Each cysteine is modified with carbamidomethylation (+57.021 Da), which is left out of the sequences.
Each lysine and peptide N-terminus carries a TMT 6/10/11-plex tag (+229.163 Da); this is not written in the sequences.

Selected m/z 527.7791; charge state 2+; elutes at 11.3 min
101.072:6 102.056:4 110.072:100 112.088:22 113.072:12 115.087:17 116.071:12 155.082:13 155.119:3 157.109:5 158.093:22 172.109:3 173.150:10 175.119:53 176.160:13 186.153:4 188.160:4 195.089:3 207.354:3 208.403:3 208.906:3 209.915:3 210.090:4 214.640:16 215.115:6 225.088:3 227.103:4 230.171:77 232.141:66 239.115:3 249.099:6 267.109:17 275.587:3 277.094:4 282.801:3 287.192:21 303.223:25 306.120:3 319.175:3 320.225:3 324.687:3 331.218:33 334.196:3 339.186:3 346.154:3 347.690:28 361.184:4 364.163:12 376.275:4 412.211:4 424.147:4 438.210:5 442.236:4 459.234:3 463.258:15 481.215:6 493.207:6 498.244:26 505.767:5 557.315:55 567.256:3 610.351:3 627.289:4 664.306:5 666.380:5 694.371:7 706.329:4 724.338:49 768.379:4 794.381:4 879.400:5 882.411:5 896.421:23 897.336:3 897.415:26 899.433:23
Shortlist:
#1 TPEHEGR (confidence 0.99)
Theoretical neutral mass: 1053.5406 Da; Precursor error: +2.9 ppm; Cleavages seen: 6 of 6; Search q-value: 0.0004; Protein: Protein wntless homolog (Wls, Q6DID7); Position in protein: 169-175
What each peak is:
102.056 → imm. E
110.072 → imm. H
112.088 → imm. R-NH3
157.109 → y1-H2O
158.093 → y1-NH3
175.119 → y1
215.115 → y2-NH3
227.103 → int. PE
230.171 → intact tag
232.141 → y2
239.115 → int. EH-CO
249.099 → int. EH-H2O
267.109 → int. EH
303.223 → a1
331.218 → b1
346.154 → int. PEH-H2O
347.690 → b4(2+)
361.184 → y3
364.163 → int. PEH
412.211 → b5(2+)
481.215 → y4-NH3
493.207 → int. PEHE
498.244 → y4
557.315 → b3
627.289 → y5
666.380 → a4
694.371 → b4
706.329 → y6-H2O
724.338 → y6

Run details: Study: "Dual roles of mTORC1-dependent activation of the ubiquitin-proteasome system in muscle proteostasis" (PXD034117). Origin (species): Mus musculus. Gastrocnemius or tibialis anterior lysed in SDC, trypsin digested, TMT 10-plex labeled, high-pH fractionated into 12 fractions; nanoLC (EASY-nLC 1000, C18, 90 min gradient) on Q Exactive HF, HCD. Conditions of this sample: material: skeletal muscle. Protease: trypsin. Instrument: Q Exactive HF.